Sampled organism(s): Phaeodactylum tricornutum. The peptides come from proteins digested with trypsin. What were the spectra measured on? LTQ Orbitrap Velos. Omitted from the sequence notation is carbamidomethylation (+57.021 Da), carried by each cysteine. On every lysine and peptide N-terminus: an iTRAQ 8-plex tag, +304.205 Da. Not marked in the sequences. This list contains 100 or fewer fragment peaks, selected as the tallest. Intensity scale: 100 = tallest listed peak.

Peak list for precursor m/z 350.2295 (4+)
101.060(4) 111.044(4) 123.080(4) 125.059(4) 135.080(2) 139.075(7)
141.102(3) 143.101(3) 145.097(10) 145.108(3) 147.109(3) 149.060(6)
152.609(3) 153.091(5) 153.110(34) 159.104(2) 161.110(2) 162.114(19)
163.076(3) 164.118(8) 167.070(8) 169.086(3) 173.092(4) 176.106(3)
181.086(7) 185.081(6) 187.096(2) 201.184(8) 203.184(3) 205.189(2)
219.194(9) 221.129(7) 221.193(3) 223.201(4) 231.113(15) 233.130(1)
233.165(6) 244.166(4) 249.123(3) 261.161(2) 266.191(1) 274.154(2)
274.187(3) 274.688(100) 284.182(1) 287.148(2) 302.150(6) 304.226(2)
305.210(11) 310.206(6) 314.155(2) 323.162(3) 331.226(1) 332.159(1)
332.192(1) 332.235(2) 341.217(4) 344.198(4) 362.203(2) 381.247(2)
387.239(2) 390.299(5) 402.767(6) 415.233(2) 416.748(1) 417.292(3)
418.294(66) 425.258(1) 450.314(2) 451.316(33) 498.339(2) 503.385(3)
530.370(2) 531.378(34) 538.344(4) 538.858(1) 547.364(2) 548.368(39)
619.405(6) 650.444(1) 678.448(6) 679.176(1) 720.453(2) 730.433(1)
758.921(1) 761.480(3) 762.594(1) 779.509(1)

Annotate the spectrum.
y1 +K at 451.316; y2 +P at 548.368; y2^2+ at 274.688; y3 +A at 619.405; y3^2+ at 310.206; y4 +T at 720.453; b1 +L at 418.294; b2 +L at 531.378; b3 +F at 678.448; y5-H2O^2+ at 425.258; b4-H2O at 761.480; a1 at 390.299; a2 at 503.385; int TA-CO at 145.097; int TA at 173.092; int FT-CO at 221.129; int FT-H2O at 231.113; int LF-CO at 233.165; int FT at 249.123; int LF at 261.161; int LFT-H2O at 344.198; int LFT at 362.203; tag ion at 305.210

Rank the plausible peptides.
LLFTAPK, confident